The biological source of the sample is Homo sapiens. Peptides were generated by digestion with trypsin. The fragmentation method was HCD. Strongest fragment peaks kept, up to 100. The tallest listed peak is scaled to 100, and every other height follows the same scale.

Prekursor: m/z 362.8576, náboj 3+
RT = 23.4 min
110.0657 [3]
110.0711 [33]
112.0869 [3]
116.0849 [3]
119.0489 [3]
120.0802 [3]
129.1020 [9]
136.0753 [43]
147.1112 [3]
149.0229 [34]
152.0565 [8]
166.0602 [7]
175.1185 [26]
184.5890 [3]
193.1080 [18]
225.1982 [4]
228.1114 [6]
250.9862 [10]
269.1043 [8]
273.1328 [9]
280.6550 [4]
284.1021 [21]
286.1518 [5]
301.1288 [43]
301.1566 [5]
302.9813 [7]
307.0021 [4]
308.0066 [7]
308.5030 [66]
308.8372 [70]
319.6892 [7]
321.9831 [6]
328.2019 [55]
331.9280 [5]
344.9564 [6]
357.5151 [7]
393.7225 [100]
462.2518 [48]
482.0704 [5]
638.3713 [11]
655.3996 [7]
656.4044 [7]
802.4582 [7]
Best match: YHMPVQRR (prob. 98%)
Modified residues: none
Elemental formula: C47H75N17O11S
Calculated monoisotopic mass: 1085.5553 Da
Share of listed intensity explained: 71%
Bonds covered: 4 of 7
Protein match: Interleukin-1 receptor type 1 (IL1R1, P14778)
Organism: Homo sapiens
Fragment annotation: 110.0711 is imm. H, 112.0869 is imm. R-17, 136.0753 is imm. Y, 175.1185 is y1, 269.1043 is internal-HM, 273.1328 is a2, 301.1288 is b2, 308.5030 is y7^3, 308.8372 is y7^3 M+1, 319.6892 is y5-17^2, 328.2019 is y5^2, 393.7225 is y6^2, 462.2518 is y7^2, 638.3713 is y5-17, 655.3996 is y5